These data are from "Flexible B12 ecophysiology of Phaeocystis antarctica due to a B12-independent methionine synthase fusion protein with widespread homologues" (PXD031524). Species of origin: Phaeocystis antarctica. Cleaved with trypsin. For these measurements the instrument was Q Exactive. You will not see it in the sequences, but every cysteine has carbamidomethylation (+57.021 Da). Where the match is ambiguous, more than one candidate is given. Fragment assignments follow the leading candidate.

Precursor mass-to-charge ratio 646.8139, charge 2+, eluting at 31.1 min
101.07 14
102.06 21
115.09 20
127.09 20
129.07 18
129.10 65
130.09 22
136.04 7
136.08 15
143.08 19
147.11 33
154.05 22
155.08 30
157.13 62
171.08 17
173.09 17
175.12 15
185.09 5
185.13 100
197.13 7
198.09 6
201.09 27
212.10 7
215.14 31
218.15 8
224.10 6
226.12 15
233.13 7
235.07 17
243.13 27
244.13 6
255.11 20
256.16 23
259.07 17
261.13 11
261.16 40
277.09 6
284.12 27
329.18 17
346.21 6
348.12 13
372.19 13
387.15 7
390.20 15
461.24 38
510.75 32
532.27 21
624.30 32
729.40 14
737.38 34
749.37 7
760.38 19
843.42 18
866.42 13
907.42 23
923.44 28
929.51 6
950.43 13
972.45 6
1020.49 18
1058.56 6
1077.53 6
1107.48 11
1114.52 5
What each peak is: y1 +K (147.11), y2 +A (218.15), y3 +Q (346.21), y4 +D (461.24), y5 +Y (624.30), y6 +L (737.38), y7 +E (866.42), y8 +G (923.44), y9 +P (1020.49), y9++ (510.75), y10 +G (1077.53), b2 +AG (129.07), y1-H2O (129.10), y1-NH3 (130.09), y3-NH3 (329.18), b3-H2O (198.09), b4-H2O (255.11), a2 (101.07), int(GPG) (212.10), int(PGE) (284.12), immonium E (102.06), immonium Y (136.08)
What it could be:
1) AGSGPGELYDQAK (confidence 0.90)
Chemical formula: C55H85N15O21
Error: +6.8 ppm
Explained intensity: 38%
Bonds covered: 11 of 12
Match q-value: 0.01
Organism: Phaeocystis antarctica
Precursor neutral mass: 1291.613 Da
Order not fixed by the main ion series: A1-G2